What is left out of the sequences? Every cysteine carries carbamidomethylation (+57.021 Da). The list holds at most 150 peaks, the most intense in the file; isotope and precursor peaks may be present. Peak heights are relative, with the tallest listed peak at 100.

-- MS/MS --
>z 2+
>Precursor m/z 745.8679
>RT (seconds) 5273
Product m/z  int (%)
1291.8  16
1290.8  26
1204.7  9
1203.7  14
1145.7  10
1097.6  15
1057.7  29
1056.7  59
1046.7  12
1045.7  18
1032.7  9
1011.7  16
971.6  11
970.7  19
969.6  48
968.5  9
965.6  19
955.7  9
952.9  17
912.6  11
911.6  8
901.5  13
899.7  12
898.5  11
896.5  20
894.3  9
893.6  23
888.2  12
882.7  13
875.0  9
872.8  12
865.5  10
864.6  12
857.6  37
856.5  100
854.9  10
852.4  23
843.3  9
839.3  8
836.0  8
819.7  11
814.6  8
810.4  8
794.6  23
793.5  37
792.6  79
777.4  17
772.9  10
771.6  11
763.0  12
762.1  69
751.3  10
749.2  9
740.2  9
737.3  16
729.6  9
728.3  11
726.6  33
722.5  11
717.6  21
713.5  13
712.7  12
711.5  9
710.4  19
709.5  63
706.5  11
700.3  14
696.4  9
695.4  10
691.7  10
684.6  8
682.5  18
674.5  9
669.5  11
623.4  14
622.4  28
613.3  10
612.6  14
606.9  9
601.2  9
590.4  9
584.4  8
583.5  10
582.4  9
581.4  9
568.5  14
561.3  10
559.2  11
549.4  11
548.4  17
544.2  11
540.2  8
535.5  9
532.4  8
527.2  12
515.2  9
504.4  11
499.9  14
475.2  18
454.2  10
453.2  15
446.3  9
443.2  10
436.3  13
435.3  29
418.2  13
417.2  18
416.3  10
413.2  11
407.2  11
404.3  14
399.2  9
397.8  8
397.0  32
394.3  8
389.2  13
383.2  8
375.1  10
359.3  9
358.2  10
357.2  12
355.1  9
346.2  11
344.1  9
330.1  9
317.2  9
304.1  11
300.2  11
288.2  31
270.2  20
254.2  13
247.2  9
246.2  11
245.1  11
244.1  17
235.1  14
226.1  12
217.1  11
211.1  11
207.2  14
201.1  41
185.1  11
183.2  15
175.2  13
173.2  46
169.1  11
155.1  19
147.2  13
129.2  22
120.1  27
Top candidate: AESFSLFSFASAAR [0.99]
Mods: none
Theoretical neutral mass: 1489.7201 Da
Mass error: +0.7 ppm
Bond coverage: 10 of 13
From protein: Uncharacterized protein (TGME49_223500, S8EU00)
Species: Toxoplasma gondii
Peak labels: 856.5 y8 | 709.5 y7 | 1056.7 y10 | 969.6 y9 | 173.2 a2 | 201.1 b2 | 857.6 y8 isotope | 288.2 b3 | 435.3 b4 | 1057.7 y10 isotope | 622.4 y6 | 120.1 imm. F | 1290.8 y12 | 270.2 b3-H2O | 970.7 y9 isotope | 710.4 y7 isotope | 417.2 b4-H2O | 1291.8 y12 isotope | 183.2 b2-H2O | 623.4 y6 isotope | 404.3 y4 | 1203.7 y11 | 175.2 y1 | 407.2 a4 | 246.2 y2 | 1204.7 y11 isotope

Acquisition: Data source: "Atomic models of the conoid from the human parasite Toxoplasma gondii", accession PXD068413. Source organism: Toxoplasma gondii. The protein sample was treated with trypsin for digestion. Measurements were performed with Orbitrap Eclipse as the instrument. MS2 resolution: low (0.5 m/z tolerance).